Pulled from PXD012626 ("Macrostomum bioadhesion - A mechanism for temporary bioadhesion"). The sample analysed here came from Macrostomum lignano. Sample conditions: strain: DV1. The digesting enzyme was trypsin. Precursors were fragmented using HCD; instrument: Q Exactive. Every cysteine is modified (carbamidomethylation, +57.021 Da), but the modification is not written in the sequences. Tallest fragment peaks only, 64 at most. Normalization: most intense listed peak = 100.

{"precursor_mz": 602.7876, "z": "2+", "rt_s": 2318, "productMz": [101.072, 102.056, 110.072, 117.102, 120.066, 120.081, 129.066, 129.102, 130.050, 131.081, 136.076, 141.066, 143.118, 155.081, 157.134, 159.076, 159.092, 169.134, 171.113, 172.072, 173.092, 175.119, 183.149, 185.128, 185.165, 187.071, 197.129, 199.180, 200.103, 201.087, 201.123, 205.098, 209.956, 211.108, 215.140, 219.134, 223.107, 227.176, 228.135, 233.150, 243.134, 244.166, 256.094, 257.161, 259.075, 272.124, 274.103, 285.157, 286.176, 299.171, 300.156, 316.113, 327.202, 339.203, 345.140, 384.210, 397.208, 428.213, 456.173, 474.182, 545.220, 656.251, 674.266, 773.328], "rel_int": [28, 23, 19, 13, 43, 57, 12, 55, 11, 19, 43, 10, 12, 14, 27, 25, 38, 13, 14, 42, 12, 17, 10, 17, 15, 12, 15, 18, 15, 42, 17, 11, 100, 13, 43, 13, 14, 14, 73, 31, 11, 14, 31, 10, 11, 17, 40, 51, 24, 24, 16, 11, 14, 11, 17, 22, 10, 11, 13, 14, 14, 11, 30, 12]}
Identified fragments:
ion	m/z
y1 +T	120.066
y2 +L	233.150
b2 +AS	159.076
b3 +D	274.103
b4 +A	345.140
b5 +E	474.182
b6 +A	545.220
b7 +E	674.266
b8 +V	773.328
y1-H2O	102.056
y2-H2O	215.140
y3-H2O	286.176
b2-H2O	141.066
b3-H2O	256.094
b5-H2O	456.173
b7-H2O	656.251
a2	131.081
internal-AEA	272.124
internal-VQA	299.171
internal-AEV	300.156
internal-DAE	316.113
internal-AEVQ	428.213
immonium Q	101.072
Shortlist:
  ASDAEAEVQALT (0.99)
Chemical formula: C49H81N13O22 | Error: -1.0 ppm | Cleavages seen: 9 of 11 | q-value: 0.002 | Termini: one end was not made by the enzyme | Residues whose order the peaks leave open: A1-S2, Q9-A10